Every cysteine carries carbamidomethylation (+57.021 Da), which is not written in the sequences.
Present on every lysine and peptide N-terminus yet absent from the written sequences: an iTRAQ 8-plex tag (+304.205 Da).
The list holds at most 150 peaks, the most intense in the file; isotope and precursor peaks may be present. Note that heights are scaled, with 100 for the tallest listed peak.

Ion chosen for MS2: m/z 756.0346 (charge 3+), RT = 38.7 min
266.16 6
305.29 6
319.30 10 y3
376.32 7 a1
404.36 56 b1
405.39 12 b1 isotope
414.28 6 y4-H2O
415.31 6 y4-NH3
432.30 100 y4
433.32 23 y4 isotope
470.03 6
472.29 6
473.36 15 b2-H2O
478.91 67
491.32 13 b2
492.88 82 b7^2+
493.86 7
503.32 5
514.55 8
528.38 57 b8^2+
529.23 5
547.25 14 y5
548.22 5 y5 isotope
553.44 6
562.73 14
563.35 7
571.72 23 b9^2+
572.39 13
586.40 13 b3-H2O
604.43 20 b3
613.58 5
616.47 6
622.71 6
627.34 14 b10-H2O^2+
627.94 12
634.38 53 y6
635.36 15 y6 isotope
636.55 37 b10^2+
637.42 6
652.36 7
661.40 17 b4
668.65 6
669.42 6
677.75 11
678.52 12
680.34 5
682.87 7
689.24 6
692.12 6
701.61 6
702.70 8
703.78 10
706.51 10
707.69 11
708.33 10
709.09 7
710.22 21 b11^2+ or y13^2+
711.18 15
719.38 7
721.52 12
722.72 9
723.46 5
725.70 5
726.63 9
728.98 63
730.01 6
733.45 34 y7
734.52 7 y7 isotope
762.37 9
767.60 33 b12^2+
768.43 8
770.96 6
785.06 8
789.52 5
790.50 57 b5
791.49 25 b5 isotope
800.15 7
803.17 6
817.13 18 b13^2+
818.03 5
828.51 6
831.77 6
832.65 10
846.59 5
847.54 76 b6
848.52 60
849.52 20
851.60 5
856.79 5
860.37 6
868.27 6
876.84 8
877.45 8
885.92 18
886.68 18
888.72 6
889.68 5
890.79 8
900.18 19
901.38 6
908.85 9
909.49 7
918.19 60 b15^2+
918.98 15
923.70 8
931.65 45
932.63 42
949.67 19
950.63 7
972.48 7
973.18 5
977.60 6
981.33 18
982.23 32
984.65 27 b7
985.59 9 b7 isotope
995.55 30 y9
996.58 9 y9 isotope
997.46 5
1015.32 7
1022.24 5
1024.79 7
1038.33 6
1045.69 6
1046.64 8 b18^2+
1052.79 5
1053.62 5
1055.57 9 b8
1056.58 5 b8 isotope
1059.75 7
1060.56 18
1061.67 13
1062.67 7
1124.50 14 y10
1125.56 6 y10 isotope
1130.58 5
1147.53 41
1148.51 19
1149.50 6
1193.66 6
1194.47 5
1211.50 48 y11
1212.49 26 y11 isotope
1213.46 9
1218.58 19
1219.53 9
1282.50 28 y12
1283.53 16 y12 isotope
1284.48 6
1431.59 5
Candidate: VSIGEGHASEM[Oxidation]DVSDLGSR
Probability: 0.99
PTMs: oxidation on M11
Chemical formula: C85[13C]7H152N27[15N]O36S
Calculated monoisotopic mass: 2265.0850 Da
Mass error: -1.3 ppm
Intensity explained: 50%
Cleavages seen: 16 of 18
Neutral mass: 2265.082 Da
Order taken from the database: M11-D12, G17-S18

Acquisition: The sample was prepared from Rattus rattus. Sample details: material: INS-1E insulinoma cells; strain: INS-1E. Peptides were produced with trypsin as the protease. Acquisition: CID on LTQ Orbitrap Velos. Fragments were measured at unit resolution, so match them within 0.5 m/z.